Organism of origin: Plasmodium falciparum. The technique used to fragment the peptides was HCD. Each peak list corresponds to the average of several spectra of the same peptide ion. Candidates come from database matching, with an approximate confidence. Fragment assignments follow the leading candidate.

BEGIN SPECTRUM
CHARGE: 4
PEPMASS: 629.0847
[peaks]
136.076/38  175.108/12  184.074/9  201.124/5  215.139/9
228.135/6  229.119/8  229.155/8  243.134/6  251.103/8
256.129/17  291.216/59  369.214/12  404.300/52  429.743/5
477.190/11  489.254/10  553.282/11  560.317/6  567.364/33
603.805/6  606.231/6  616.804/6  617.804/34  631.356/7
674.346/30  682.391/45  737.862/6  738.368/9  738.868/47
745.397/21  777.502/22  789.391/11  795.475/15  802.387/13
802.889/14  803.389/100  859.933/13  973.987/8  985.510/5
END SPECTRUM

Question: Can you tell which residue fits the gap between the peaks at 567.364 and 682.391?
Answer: Observed 115.027, residue mass 115.027, matched to aspartate (D).

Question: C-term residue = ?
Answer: Lysine, i.e. K.

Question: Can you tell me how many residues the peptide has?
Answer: The peptide has 17 residues.

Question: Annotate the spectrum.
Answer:
  291.216 y(1) +K[+144.1021]
  404.300 y(2) +L
  567.364 y(3) +Y
  682.391 y(4) +D
  795.475 y(5) +I
  477.190 b(3) +[+144.1021]-GC[+57.0215]D
  606.231 b(4) +E
  489.254 b(6) 2+ +VK[+144.1021]
  553.282 b(7) 2+ +Q
  617.804 b(8) 2+ +E
  674.346 b(9) 2+ +L
  738.868 b(10) 2+ +E
  803.389 b(11) 2+ +E
  859.933 b(12) 2+ +I
  973.987 b(14) 2+ +ID
  201.124 EV-CO internal
  215.139 EL-CO internal
  229.119 EV internal
  243.134 EL internal
  136.076 imm. Y

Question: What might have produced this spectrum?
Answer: {"[+144.1021]-GC[+57.0215]DEVK[+144.1021]QELEEIIDYLK[+144.1021]": "99%"}